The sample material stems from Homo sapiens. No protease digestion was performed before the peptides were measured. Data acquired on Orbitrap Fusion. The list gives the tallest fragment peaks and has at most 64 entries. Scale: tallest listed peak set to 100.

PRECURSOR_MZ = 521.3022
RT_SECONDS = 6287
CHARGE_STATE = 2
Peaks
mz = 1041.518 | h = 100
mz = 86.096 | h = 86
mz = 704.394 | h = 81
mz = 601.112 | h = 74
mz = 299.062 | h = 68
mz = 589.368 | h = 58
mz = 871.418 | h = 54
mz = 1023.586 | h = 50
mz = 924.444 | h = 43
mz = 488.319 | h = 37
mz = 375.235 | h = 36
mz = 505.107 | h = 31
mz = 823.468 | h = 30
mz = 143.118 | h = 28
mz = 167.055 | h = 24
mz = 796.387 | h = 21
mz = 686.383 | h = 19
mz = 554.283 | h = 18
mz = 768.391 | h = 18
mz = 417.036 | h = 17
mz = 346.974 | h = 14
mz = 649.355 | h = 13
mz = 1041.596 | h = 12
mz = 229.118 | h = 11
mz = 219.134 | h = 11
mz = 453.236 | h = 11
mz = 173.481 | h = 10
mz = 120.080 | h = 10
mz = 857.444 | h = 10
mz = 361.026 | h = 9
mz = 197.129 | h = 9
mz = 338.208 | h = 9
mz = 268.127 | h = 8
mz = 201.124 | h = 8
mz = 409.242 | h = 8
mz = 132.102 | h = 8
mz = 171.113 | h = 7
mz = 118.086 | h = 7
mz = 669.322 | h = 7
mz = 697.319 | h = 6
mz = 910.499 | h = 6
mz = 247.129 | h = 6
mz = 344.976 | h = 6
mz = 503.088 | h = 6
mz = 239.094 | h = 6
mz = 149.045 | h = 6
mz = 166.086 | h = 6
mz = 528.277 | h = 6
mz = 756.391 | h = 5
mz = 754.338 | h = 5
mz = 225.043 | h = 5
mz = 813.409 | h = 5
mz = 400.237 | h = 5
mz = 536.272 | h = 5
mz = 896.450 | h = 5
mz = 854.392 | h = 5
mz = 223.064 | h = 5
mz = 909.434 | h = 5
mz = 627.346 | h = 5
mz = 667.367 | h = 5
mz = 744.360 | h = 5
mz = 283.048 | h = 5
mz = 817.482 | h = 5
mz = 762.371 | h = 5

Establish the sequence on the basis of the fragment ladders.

The uncharged mass of the precursor at m/z 521.3022 (2+) is 1040.590 Da.

Reading from the C-terminal end, the y series starts at water plus a proton (19.018):
y1 132.102: +113.084 = L/I
y2 219.134: +87.032 = S
y3 375.235: +156.101 = R
y4 488.319: +113.084 = L/I
y5 589.368: +101.049 = T
y6 704.394: +115.026 = D
y7 817.482: +113.088 = L/I
From the final y ion to the whole peptide (MH+): 224.12 = a gap, left open

For the b series, read from the N-terminus and start from a proton (1.007):
b? 338.208: +337.201 = a gap, left open
b? 453.236: +115.028 = D
b? 554.283: +101.047 = T
b? 667.367: +113.084 = L/I
b? 823.468: +156.101 = R
b? 910.499: +87.031 = S
Delta mass, final b ion to full peptide (MH+ minus water): 113.09 = L/I

Together the steps give <gap 224.12>LDTLRSL, with each open stretch written as its mass. Leu and Ile weigh the same, so both are written L.

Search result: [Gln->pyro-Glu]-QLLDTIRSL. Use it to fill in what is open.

[Gln->pyro-Glu]-QL accounts for the 224.12 gap (calc. 224.116).
The peptide's calculated mass is 1040.587 Da.

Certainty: 99%
Interpreted peaks: 86.096 (imm. L/I) | 132.102 (y1) | 197.129 (a2) | 201.124 (y2-H2O) | 219.134 (y2) | 338.208 (b3) | 375.235 (y3) | 400.237 (y7-H2O 2+) | 409.242 (y7 2+) | 453.236 (b4) | 488.319 (y4) | 536.272 (b5-H2O) | 554.283 (b5) | 589.368 (y5) | 649.355 (b6-H2O) | 667.367 (b6) | 686.383 (y6-H2O) | 704.394 (y6) | 817.482 (y7) | 823.468 (b7) | 910.499 (b8) | 1041.596 (prec)